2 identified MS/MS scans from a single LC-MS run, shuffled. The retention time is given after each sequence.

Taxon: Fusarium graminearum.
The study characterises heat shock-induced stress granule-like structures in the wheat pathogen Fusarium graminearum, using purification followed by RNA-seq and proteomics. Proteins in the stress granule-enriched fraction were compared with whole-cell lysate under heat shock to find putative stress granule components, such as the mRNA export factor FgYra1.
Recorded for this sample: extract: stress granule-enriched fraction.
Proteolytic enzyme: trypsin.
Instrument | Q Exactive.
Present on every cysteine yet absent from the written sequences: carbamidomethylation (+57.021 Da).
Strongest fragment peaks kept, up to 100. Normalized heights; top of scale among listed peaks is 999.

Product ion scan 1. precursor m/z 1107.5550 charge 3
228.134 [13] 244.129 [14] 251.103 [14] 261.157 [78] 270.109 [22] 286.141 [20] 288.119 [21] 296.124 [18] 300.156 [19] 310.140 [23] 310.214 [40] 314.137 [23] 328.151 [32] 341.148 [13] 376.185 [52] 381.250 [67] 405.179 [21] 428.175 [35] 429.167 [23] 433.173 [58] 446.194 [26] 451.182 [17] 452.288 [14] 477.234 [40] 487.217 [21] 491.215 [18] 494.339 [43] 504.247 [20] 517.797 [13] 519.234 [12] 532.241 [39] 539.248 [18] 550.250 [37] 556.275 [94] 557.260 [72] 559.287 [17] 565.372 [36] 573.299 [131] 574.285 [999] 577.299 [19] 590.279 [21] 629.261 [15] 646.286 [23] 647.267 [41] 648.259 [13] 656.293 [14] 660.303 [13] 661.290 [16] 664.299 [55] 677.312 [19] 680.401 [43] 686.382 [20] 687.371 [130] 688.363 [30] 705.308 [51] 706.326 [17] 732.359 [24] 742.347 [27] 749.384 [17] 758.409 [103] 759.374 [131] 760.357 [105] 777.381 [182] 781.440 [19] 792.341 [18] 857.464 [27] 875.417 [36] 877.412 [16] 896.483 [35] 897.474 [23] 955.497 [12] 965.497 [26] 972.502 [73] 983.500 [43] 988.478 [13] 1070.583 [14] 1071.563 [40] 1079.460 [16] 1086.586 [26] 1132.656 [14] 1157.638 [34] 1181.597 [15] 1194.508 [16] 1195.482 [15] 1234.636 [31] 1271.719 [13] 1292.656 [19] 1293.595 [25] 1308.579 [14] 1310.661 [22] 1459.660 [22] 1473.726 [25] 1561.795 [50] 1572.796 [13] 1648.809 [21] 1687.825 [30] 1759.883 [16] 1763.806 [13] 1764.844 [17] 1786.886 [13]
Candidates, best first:
1. EASYVNIPVIALADTDSPTEYVDVAIPTN[Deamidated]NK | 0.95
Peak annotations: 261.157 = y2, 376.185 = y3, 477.234 = y4, 574.285 = y5, 687.371 = y6, 758.409 = y7, 857.464 = y8, 972.502 = y9, 1071.563 = y10, 1234.636 = y11, 1561.795 = y14, 1648.809 = y15, 288.119 = b3, 451.182 = b4, 550.250 = b5, 664.299 = b6, 777.381 = b7, 1086.586 = b10, 1157.638 = b11, 1759.883 = b17, 244.129 = y2-NH3, 556.275 = y5-H2O, 557.260 = y5-NH3, 270.109 = b3-H2O, 433.173 = b4-H2O, 532.241 = b5-H2O, 646.286 = b6-H2O, 647.267 = b6-NH3, 759.374 = b7-H2O, 760.357 = b7-NH3, 955.497 = b9-H2O, 749.384 = a7, 228.134 = int(NI), 251.103 = int(SY), 286.141 = int(SPT), 296.124 = int(PTN[Deamidated]-H2O), 300.156 = int(LAD), 310.140 = int(PTE-H2O), 310.214 = int(IPV), 314.137 = int(PTN[Deamidated]), 328.151 = int(PTE), 381.250 = int(PVIA), 491.215 = int(PTEY), 565.372 = int(PVIALA), 705.308 = int(PTEYVD)
Elution time: 67.3 minutes

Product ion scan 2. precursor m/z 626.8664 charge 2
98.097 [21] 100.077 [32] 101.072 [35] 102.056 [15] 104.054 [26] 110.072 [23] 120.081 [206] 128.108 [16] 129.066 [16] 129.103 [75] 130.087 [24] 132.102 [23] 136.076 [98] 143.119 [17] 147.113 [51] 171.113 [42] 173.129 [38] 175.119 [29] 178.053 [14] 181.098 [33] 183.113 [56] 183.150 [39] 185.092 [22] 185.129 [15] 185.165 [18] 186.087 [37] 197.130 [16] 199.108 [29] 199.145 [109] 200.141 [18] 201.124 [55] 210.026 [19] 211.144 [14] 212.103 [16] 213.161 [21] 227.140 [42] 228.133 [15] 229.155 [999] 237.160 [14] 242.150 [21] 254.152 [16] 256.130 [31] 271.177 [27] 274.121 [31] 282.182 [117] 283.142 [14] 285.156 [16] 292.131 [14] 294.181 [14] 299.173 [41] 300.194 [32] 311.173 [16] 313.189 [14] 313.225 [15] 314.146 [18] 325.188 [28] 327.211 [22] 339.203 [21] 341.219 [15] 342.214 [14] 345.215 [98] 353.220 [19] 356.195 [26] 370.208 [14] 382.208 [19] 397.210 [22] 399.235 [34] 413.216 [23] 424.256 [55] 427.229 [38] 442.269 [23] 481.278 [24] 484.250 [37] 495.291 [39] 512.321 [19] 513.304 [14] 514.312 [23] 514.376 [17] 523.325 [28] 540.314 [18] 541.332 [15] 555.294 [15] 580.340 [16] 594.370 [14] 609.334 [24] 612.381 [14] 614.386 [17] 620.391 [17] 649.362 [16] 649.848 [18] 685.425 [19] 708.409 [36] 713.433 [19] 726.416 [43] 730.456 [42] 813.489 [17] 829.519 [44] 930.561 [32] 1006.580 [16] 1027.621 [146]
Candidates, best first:
1. VTVLGAAGGIGQPL | 0.99
Peak annotations: 132.102 = y1, 229.155 = y2, 201.124 = b2, 300.194 = b3, 541.332 = b6, 726.416 = b9, 211.144 = y2-H2O, 339.203 = y3-H2O, 397.210 = y4-NH3, 183.113 = b2-H2O, 282.182 = b3-H2O, 523.325 = b6-H2O, 708.409 = b9-H2O, 1006.580 = b12-H2O, 173.129 = a2, 186.087 = int(AGG), 228.133 = int(GGI), 242.150 = int(LGA), 283.142 = int(GQP), 285.156 = int(GGIG), 299.173 = int(IGQ), 313.189 = int(LGAA), 341.219 = int(VLGA), 356.195 = int(GIGQ), 101.072 = Q immonium
Elution time: 53.4 minutes